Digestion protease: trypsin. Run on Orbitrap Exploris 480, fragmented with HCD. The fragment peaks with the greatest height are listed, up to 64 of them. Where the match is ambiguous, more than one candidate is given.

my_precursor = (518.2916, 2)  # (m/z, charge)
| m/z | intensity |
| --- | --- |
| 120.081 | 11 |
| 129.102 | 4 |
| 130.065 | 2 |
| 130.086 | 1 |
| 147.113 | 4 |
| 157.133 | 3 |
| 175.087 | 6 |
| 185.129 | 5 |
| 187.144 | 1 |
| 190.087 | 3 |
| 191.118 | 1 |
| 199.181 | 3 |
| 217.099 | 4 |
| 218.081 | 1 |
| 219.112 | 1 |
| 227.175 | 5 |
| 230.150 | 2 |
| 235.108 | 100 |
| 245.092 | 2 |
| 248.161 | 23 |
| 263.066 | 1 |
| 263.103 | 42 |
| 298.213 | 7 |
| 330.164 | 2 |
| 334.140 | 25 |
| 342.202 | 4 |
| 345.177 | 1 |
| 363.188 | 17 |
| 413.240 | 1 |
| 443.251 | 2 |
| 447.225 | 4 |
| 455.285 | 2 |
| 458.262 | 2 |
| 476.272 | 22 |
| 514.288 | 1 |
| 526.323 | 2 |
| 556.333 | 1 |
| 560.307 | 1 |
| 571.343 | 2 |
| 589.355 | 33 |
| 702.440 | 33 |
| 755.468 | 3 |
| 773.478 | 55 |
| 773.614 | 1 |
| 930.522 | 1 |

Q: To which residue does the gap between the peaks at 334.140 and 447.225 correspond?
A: Delta = 113.085; match: leucine or isoleucine (L/I) (residue mass 113.084).

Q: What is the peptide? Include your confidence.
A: DFALLLDTK - 0.99

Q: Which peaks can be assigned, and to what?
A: 120.081 is imm. F | 129.102 is y1-H2O | 130.086 is y1-NH3 | 147.113 is y1 | 157.133 is int(AL-CO) | 185.129 is int(AL) | 191.118 is int(FA-CO) | 199.181 is int(LL-CO) | 219.112 is int(FA) | 227.175 is int(LL) | 230.150 is y2-H2O | 235.108 is a2 | 245.092 is b2-H2O | 248.161 is y2 | 263.103 is b2 | 298.213 is int(ALL) | 330.164 is int(LDT) | 334.140 is b3 | 342.202 is int(LLD) | 345.177 is y3-H2O | 363.188 is y3 | 443.251 is int(LLDT) | 447.225 is b4 | 455.285 is int(LLLD) | 458.262 is y4-H2O | 476.272 is y4 | 560.307 is b5 | 571.343 is y5-H2O | 589.355 is y5 | 702.440 is y6 | 755.468 is y7-H2O | 773.478 is y7